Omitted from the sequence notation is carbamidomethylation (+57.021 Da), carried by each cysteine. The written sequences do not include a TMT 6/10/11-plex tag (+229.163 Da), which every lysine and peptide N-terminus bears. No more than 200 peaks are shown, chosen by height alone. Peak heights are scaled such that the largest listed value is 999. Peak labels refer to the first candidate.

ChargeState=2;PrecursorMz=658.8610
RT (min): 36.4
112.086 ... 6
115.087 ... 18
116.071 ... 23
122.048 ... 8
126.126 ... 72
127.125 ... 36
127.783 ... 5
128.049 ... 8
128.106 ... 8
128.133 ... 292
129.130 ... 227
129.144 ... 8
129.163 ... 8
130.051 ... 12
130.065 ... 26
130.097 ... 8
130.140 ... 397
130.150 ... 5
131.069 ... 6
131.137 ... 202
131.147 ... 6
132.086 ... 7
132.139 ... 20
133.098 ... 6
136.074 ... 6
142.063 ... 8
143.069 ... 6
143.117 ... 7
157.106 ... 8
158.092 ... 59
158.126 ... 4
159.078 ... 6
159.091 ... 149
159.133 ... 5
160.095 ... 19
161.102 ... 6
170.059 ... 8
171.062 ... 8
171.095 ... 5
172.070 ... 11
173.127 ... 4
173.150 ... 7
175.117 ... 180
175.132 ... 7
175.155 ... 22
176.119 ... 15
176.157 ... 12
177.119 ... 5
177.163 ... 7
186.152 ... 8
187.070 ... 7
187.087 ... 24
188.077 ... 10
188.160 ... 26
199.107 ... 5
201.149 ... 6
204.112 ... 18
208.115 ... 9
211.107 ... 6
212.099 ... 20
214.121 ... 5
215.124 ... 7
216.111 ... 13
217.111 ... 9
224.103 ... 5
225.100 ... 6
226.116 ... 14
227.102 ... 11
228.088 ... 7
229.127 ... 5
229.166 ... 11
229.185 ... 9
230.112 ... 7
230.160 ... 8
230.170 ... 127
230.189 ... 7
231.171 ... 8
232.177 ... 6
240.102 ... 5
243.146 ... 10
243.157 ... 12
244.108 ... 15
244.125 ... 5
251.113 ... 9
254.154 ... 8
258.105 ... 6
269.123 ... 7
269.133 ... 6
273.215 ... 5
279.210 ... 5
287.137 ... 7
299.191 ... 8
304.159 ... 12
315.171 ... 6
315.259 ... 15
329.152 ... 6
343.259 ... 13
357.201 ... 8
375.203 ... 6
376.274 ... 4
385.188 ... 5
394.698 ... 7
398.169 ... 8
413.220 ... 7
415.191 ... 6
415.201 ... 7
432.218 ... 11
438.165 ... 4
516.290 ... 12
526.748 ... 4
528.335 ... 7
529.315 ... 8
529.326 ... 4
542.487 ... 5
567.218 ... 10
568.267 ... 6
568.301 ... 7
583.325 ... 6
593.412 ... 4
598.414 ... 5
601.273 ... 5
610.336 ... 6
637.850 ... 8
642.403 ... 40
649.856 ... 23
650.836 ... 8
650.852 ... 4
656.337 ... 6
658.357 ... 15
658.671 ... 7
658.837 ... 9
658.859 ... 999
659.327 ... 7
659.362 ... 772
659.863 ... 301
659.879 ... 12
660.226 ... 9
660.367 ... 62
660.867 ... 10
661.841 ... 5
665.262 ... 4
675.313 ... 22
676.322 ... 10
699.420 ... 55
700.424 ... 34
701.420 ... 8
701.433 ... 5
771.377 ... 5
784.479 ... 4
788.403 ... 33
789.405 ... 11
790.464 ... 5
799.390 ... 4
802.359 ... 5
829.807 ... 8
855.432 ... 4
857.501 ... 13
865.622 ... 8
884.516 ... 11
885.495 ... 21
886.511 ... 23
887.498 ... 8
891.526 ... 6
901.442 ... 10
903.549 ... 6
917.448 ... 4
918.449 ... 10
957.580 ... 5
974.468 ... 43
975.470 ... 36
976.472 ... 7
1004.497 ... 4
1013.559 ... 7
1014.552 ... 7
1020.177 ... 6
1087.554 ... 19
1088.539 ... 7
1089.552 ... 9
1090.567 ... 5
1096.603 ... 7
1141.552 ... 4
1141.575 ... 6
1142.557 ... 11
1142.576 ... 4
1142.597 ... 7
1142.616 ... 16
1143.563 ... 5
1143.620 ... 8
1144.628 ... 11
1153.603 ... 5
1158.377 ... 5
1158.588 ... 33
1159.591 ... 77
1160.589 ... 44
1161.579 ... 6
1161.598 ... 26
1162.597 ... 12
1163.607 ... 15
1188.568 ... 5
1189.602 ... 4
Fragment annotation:
y1 +R 175.12
y2 +E 304.16
y3 +Q 432.22
y5 +GW 675.31
y6 +L 788.40
y6(2+) 394.70
y7 +E 917.45
y8 +G 974.47
b1 +L 343.26
b3 +GE 529.32
b4 +L 642.40
b5 +G 699.42
b6 +W 885.50
b7 +Q 1013.56
b8 +E 1142.60
y1-18 157.11
y1-17 158.09
y2-17 287.14
y3-17 415.20
y4-17 601.27
y5-18(2+) 329.15
y6-17 771.38
a1 315.26
a6 857.50
precursor-18(2+) 649.86
precursor(2+) 658.86
internal GE 187.07
internal GW-28 216.11
internal QE-28 230.11
internal GW 244.11
internal QE 258.11
Imm-R-17 112.09
Imm-W 159.09
cleaved tag 230.17
reporter 126.13
reporter 127.13
reporter 128.13
reporter 129.13
reporter 129.14
reporter 130.14
reporter 131.14
reporter 131.15
reporter iso1 132.14
Imm-W iso1 160.10
y1 iso1 176.12
cleaved tag iso1 231.17
precursor(2+) iso1 659.36
precursor(2+) iso2 659.86
precursor(2+) iso3 660.37
y5 iso1 676.32
b5 iso1 700.42
b5 iso2 701.43
y6 iso1 789.41
y8 iso1 975.47
y8 iso2 976.47
Assignment: LGELGWQER (confidence 0.98)
PTMs: only the fixed ones | Calculated monoisotopic mass: 1315.7087 Da | Error: -1.0 ppm | Explained intensity: 77% | Bonds covered: 8 of 8 | From protein: NAD(P)-bd_dom domain-containing protein (HaLaN_26525, A0A6A0A6E5) | Position in protein: 298-306

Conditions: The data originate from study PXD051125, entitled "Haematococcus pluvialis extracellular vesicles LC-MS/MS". The peptides come from proteins digested with trypsin.